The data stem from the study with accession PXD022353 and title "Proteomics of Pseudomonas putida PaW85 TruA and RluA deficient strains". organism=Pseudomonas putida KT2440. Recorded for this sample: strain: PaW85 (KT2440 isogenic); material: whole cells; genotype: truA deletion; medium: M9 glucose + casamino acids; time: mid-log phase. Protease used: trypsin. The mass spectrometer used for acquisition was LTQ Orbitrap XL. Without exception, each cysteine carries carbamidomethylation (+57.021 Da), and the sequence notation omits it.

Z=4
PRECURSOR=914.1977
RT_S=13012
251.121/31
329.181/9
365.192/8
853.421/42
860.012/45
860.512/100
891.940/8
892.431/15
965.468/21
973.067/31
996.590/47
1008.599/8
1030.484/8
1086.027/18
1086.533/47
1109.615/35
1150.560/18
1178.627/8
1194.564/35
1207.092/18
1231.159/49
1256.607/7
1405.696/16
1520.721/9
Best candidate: GHGIPVYELNSVSELEFYVDGADESDAHLHLIK
Confidence: fairly confident
Chemical formula: C164H245N41O54; Calculated mass: 3652.7686 Da; Error: -1.9 ppm; Share of listed intensity explained: 32%; Bond coverage: 8 of 32; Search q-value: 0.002; From protein: Ribose-5-phosphate isomerase A (rpiA, Q88CN0); Residues: 66-98; Protein's organism: Pseudomonas putida; Residues the ladder does not order: G1-I4, P5-E8, L9-V12, S13-E14, L15-E16, Y18-V19, G21-K33
Identified fragments: y(19)++ = 1086.533, b(8) = 853.421, y(21)++ = 1194.564, y(17)++ = 965.468, b(11)-NH3 = 1150.560, y(13) = 1405.696, y(14) = 1520.721, y(16)++ = 891.940, b(4) = 365.192